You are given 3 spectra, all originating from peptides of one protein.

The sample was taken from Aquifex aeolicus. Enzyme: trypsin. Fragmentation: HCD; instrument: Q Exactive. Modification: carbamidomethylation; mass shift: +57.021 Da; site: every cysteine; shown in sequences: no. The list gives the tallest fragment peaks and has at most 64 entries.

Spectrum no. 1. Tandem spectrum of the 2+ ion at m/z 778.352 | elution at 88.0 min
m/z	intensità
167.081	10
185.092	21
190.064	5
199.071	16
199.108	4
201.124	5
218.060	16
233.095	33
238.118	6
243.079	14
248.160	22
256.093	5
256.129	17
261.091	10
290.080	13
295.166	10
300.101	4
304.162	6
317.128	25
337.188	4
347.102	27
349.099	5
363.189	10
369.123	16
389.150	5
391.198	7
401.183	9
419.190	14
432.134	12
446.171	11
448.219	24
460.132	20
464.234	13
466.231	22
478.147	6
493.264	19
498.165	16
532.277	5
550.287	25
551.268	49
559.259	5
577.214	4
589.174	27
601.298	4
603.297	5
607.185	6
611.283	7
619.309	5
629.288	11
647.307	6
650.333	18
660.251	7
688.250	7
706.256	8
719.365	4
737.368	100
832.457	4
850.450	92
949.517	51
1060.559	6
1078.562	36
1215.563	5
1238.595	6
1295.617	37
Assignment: EMGCEVISVSTDTK, almost certain
Fragment assignments:
y2 248.160
y3 363.189
y4 464.234
y5 551.268
y6 650.333
y7 737.368
y8 850.450
y9 949.517
y10 1078.562
y11 1238.595
y12 1295.617
b2 261.091
b4 478.147
b5 607.185
b6 706.256
y10-H2O 1060.559
y11-NH3 2+ 611.283
b2-H2O 243.079
b3-H2O 300.101
b4-H2O 460.132
b5-H2O 589.174
b6-H2O 688.250
a2 233.095
GC-CO internal 190.064
IS internal 201.124
GC internal 218.060
CE internal 290.080
GCE internal 347.102
MGC internal 349.099
CEV internal 389.150
GCEV internal 446.171

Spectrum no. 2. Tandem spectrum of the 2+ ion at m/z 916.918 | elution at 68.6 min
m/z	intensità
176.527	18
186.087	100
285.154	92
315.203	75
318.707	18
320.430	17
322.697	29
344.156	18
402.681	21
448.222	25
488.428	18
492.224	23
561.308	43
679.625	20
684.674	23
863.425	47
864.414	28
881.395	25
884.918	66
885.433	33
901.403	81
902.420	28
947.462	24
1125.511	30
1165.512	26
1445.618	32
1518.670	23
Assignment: ANVYLM(+15.99)SHPEEACPAK, almost certain
Fragment assignments:
y3 315.203
y8 901.403
y10 1125.511
y15 2+ 881.395
b2 186.087
b3 285.154
b4 448.222
b5 561.308
parent-CH4SO 2+ 884.918

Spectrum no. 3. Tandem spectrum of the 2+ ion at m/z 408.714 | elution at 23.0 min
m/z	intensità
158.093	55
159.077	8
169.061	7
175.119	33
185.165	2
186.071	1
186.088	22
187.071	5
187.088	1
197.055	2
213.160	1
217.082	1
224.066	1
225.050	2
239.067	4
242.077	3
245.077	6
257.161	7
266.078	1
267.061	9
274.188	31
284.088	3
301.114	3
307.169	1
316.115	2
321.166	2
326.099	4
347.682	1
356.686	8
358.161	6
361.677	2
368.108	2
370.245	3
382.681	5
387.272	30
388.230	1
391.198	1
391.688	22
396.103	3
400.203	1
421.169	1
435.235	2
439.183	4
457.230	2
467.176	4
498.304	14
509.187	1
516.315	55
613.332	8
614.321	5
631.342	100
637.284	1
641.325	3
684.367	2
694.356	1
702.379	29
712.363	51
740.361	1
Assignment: NADELVR, almost certain
Fragment assignments:
y1 175.119
y2 274.188
y3 387.272
y4 516.315
y5 631.342
y6 702.379
b2 186.088
b3 301.114
y2-NH3 257.161
y3-NH3 370.245
y4-H2O 498.304
y5-H2O 613.332
y5-NH3 614.321
y5-H2O 2+ 307.169
y6-H2O 684.367
b2-NH3 169.061
b3-NH3 284.088
a2 158.093
parent-NH3 2+ 400.203
AD-CO internal 159.077
LV-CO internal 185.165
AD internal 187.071
LV internal 213.160
DE-CO internal 217.082
DE internal 245.077
ADE internal 316.115
DEL internal 358.161
DELV internal 457.230

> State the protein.
Alkyl hydroperoxide reductase C (ahpC1, O66779).

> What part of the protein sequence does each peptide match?
EMGCEVISVSTDTK (81-94), NADELVR (162-168), ANVYLMSHPEEACPAK (172-187).

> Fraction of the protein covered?
37 of 211 residues covered (18%).